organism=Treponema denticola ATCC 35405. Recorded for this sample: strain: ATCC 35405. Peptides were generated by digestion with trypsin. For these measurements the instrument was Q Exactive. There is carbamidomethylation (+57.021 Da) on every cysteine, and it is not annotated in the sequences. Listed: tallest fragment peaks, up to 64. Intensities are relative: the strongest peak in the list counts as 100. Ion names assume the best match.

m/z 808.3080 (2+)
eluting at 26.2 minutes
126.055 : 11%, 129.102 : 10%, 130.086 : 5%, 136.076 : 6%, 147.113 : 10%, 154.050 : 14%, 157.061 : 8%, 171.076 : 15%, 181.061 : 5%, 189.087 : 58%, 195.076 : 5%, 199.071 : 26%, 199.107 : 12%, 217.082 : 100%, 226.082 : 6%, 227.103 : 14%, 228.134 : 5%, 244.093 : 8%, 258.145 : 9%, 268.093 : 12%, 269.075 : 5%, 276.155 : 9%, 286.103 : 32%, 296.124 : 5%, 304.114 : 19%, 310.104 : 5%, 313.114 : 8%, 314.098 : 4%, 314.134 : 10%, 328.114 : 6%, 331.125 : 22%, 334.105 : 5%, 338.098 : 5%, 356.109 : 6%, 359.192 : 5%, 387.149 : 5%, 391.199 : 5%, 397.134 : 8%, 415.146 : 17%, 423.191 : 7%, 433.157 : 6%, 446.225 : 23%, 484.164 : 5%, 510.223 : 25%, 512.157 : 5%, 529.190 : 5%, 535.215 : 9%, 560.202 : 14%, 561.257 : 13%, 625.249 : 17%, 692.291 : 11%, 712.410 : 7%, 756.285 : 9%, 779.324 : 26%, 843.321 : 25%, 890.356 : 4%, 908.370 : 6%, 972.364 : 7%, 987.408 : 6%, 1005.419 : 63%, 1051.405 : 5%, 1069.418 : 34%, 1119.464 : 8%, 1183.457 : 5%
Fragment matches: 129.102 [y1-H2O] | 130.086 [y1-NH3] | 147.113 [y1] | 189.087 [a2] | 199.071 [b2-H2O] | 199.107 [int. PE-CO] | 217.082 [b2] | 226.082 [int. EN-H2O] | 227.103 [int. PE] | 244.093 [int. EN] | 258.145 [y2-H2O] | 276.155 [y2] | 286.103 [b3-H2O] | 296.124 [int. PES-H2O] | 304.114 [b3] | 313.114 [int. SEN-H2O] | 314.134 [int. PES] | 331.125 [int. SEN] | 334.105 [int. SMD] | 359.192 [y3-CH4SO] | 415.146 [b4-H2O] | 423.191 [y3] | 433.157 [b4] | 446.225 [y4-CH4SO] | 510.223 [y4] | 529.190 [b5-H2O] | 535.215 [y9^2] | 560.202 [int. PESMD] | 625.249 [y5] | 692.291 [y6-CH4SO] | 756.285 [y6] | 779.324 [y7-CH4SO] | 843.321 [y7] | 908.370 [y8-CH4SO] | 972.364 [y8] | 1005.419 [y9-CH4SO] | 1051.405 [y9-H2O] | 1069.418 [y9] | 1119.464 [y10-CH4SO] | 1183.457 [y10]
Match: SESENPESMDSM(ox)EK - confident, 99%
Formula: C61H98N16O31S2
Calculated monoisotopic mass: 1614.6025 Da
Mass error: -0.7 ppm
Explained intensity: 80%
Cleavages seen: 12 of 13
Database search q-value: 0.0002
Protein match: Lipoprotein (TDE_2390, Q73JM7)
Location: 32-45
Observed mass: 1614.601 Da
Order taken from the database: S1-E2